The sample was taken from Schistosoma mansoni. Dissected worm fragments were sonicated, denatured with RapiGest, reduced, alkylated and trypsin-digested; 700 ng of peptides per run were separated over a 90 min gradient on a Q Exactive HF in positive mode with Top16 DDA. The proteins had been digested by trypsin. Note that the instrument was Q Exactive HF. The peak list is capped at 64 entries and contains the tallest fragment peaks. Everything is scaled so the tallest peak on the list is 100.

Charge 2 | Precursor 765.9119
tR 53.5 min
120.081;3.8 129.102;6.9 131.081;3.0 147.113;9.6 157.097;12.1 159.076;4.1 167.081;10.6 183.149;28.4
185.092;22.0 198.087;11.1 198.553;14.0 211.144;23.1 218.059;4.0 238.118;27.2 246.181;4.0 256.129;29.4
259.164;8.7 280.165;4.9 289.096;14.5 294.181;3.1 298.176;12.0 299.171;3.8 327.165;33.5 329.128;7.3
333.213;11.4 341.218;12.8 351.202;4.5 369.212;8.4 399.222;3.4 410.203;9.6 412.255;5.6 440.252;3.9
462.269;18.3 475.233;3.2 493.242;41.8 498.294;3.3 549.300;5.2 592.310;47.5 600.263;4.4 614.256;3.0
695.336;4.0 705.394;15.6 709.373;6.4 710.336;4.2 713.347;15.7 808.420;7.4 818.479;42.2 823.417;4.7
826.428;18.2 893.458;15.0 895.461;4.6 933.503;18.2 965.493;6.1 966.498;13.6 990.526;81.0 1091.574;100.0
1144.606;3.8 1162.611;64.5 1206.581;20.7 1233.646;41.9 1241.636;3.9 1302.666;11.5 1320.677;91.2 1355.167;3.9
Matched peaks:
  129.10 y1-H2O
  131.08 int(SA-CO)
  147.11 y1
  157.10 int(PS-CO)
  159.08 int(SA)
  167.08 int(PS-H2O)
  183.15 a2
  185.09 int(PS)
  211.14 b2
  238.12 int(PSA-H2O)
  246.18 y2
  256.13 int(PSA)
  280.17 b3-H2O
  298.18 b3
  327.17 int(PSAA)
  333.21 y3
  341.22 a4
  351.20 b4-H2O
  369.21 b4
  399.22 int(GDLI)
  412.26 a5
  440.25 b5
  475.23 y4-H2O
  493.24 y4
  592.31 y5
  695.34 b8-H2O
  705.39 y6
  709.37 y14^2
  713.35 b8
  808.42 b9-H2O
  818.48 y7
  826.43 b9
  933.50 y8
  990.53 y9
  1091.57 y10
  1144.61 y11-H2O
  1162.61 y11
  1233.65 y12
  1302.67 y13-H2O
  1320.68 y13
Candidate: LPSAATGDLIVC[+57.0215]SVK (very high)
Modified residues: carbamidomethylation on C12
Formula: C66H115N17O22S
Calculated monoisotopic mass: 1529.8123 Da
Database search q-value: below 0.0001
Protein: Large ribosomal subunit protein uL14 (G4V5P5)
Taxon: Schistosoma mansoni
Neutral mass: 1529.809 Da
Order taken from the database: none
Likely interfering peptide: GC[+57.0215]AFQAAIC[+57.0215]SPAFK (2+, m/z 764.36): b2 218.06, b3 289.10, y2 294.18, y4 462.27, y5 549.30, y8 893.46